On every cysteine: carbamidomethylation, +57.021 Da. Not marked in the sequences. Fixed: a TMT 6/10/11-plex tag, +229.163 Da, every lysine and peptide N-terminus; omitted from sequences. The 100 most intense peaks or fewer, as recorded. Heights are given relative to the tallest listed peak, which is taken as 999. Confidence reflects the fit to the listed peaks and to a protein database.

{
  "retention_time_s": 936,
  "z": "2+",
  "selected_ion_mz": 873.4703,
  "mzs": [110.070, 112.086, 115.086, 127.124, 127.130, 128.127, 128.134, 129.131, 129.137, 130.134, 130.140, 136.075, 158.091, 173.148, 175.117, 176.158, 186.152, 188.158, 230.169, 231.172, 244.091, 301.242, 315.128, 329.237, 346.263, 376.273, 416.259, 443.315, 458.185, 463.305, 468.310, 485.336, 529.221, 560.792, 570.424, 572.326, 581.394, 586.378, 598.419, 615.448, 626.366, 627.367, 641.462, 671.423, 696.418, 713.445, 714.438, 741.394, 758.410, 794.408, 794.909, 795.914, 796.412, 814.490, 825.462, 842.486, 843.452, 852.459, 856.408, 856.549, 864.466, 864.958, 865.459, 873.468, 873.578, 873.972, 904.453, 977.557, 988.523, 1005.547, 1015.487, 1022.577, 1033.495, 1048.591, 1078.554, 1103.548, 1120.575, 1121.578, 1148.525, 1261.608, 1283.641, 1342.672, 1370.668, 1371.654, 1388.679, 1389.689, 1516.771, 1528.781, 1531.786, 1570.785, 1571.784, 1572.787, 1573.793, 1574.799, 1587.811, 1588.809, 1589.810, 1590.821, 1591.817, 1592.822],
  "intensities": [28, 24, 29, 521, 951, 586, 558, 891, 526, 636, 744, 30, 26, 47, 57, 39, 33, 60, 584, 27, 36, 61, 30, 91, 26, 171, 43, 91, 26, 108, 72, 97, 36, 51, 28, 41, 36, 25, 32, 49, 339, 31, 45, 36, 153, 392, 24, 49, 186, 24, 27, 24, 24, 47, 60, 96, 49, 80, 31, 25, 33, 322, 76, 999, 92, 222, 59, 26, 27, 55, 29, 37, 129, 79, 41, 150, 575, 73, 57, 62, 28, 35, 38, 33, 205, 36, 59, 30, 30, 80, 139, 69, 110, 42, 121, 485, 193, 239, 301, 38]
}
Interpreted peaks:
- y1, 376.273
- y2, 463.305
- y3, 626.366
- y4, 741.394
- y5, 904.453
- y6, 1033.495
- y7, 1148.525
- y8, 1261.608
- b1, 329.237
- b2, 485.336
- b3, 598.419
- b4, 713.445
- b5, 842.486
- b6, 1005.547
- b7, 1120.575
- b7(2+), 560.792
- b8, 1283.641
- b9, 1370.668
- y6-H2O, 1015.487
- b2-NH3, 468.310
- b3-NH3, 581.394
- b4-NH3, 696.418
- b5-NH3, 825.462
- b6-NH3, 988.523
- b7-NH3, 1103.548
- a1, 301.242
- a3, 570.424
- a5, 814.490
- a6, 977.557
- a9, 1342.672
- prec-H2O(2+), 864.466
- prec-NH3(2+), 864.958
- prec(2+), 873.468
- Imm-R-NH3, 112.086
- Imm-Y, 136.075
- cleaved tag, 230.169
- reporter, 127.124
- reporter, 127.130
- reporter, 128.127
- reporter, 128.134
- reporter, 129.131
- reporter, 129.137
- reporter, 130.134
- reporter, 130.140
- cleaved tag M+1, 231.172
- y3 M+1, 627.367
- prec-NH3(2+) M+1, 865.459
- prec(2+) M+1, 873.972
- b7 M+1, 1121.578
Interpretation: VRIDEYDYSK
Confidence: near certain, 99%
Modified residues: only the fixed ones
Formula: C73[13C]8H126N16[15N]2O24
Explained intensity: 75%
Backbone bonds with an ion: 9 of 9
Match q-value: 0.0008
Precursor neutral mass: 1744.926 Da
Order not fixed by the main ion series: none

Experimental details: The proteins underwent trypsin digestion. Fragmentation technique: HCD.